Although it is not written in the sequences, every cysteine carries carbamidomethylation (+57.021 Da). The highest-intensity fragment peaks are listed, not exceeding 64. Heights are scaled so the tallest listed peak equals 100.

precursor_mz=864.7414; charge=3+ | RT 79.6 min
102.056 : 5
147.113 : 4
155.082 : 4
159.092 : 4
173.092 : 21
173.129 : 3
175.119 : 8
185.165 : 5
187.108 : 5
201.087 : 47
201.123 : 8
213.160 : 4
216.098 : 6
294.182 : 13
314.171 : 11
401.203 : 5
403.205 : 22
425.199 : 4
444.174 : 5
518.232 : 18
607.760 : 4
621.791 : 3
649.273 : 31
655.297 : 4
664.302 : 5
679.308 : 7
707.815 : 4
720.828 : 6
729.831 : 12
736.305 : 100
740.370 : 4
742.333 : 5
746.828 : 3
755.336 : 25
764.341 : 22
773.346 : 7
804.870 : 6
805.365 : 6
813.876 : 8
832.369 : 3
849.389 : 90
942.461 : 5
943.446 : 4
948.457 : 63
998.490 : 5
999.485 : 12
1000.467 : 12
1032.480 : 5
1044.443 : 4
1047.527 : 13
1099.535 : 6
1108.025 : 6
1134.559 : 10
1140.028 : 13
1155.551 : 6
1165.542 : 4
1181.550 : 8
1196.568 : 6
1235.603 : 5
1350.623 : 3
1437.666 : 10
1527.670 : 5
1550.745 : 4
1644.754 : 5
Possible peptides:
1. AELSQM[+15.9949]QTHISDTSVVLSMDNNR (confident, 99%)
Formula: C104H174N32O41S2 | Theoretical neutral mass: 2591.1956 Da | Intensity explained: 80% | Bonds covered: 17 of 22 | Neutral mass: 2591.202 Da
Identified fragments:
102.056 : 5 [Imm-E]
147.113 : 4 [?]
155.082 : 4 [?]
159.092 : 4 [?]
173.092 : 21 [a2]
173.129 : 3 [internal LS-CO]
175.119 : 8 [y1]
185.165 : 5 [internal VL-CO]
187.108 : 5 [internal SV]
201.087 : 47 [b2]
201.123 : 8 [internal LS]
213.160 : 4 [internal VL]
216.098 : 6 [internal SQ]
294.182 : 13 [?]
314.171 : 11 [b3]
401.203 : 5 [b4]
403.205 : 22 [y3]
425.199 : 4 [y7++]
444.174 : 5 [?]
518.232 : 18 [y4]
607.760 : 4 [?]
621.791 : 3 [b11++]
649.273 : 31 [y5]
655.297 : 4 [?]
664.302 : 5 [?]
679.308 : 7 [b12++]
707.815 : 4 [?]
720.828 : 6 [b13-H2O++]
729.831 : 12 [b13++]
736.305 : 100 [y6]
740.370 : 4 [?]
742.333 : 5 [?]
746.828 : 3 [?]
755.336 : 25 [?]
764.341 : 22 [b14-H2O++]
773.346 : 7 [b14++]
804.870 : 6 [?]
805.365 : 6 [?]
813.876 : 8 [b15-H2O++]
832.369 : 3 [y7-NH3]
849.389 : 90 [y7]
942.461 : 5 [?]
943.446 : 4 [?]
948.457 : 63 [y8]
998.490 : 5 [?]
999.485 : 12 [?]
1000.467 : 12 [?]
1032.480 : 5 [y18++]
1044.443 : 4 [?]
1047.527 : 13 [y9]
1099.535 : 6 [?]
1108.025 : 6 [y20-CH4SO++]
1134.559 : 10 [y10]
1140.028 : 13 [y20++]
1155.551 : 6 [b10]
1165.542 : 4 [?]
1181.550 : 8 [?]
1196.568 : 6 [y21++]
1235.603 : 5 [y11]
1350.623 : 3 [y12]
1437.666 : 10 [y13]
1527.670 : 5 [b14-H2O]
1550.745 : 4 [y14]
1644.754 : 5 [b15]

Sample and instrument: The sample was taken from Homo sapiens. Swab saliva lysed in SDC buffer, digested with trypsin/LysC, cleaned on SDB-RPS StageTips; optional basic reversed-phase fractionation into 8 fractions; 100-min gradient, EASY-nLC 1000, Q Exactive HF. Sample conditions: material: saliva; clinical group: healthy; fraction: 4. Tandem mass spectra were obtained by HCD.